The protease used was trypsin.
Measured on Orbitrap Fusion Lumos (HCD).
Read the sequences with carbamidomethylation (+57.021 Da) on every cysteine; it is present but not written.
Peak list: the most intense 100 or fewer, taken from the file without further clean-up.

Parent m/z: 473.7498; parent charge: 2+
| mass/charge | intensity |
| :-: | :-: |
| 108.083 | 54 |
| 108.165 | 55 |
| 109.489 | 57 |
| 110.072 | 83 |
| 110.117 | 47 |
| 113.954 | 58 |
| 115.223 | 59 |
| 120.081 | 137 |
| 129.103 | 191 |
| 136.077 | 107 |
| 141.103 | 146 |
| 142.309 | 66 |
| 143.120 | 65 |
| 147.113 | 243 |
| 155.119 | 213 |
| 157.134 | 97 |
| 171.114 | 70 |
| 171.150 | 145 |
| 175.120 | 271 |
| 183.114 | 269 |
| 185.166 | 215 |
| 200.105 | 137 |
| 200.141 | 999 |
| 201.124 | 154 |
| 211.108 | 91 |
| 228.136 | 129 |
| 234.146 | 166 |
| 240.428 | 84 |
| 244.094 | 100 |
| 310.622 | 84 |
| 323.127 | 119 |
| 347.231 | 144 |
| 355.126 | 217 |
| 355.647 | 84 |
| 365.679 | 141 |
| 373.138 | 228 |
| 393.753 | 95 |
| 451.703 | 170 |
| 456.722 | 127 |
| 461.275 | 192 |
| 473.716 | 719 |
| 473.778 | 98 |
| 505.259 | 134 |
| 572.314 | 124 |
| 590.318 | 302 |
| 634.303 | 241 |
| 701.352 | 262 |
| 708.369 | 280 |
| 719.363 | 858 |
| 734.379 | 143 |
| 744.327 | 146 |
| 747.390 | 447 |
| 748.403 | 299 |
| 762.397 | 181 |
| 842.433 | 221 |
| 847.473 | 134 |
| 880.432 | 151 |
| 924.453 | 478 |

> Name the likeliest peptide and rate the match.
* NIEENLSK: 99%

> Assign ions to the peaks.
y1: 147.113
y2: 234.146
y3: 347.231
y4: 461.275
y5: 590.318
y6: 719.363
b2: 228.136
y1-H2O: 129.103
y5-H2O: 572.314
y6-H2O: 701.352
b2-NH3: 211.108
a2: 200.141
internal-EEN-H2O: 355.126
internal-EEN: 373.138

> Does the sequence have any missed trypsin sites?
No.

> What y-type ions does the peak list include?
y1, y2, y3, y4, y5 and y6.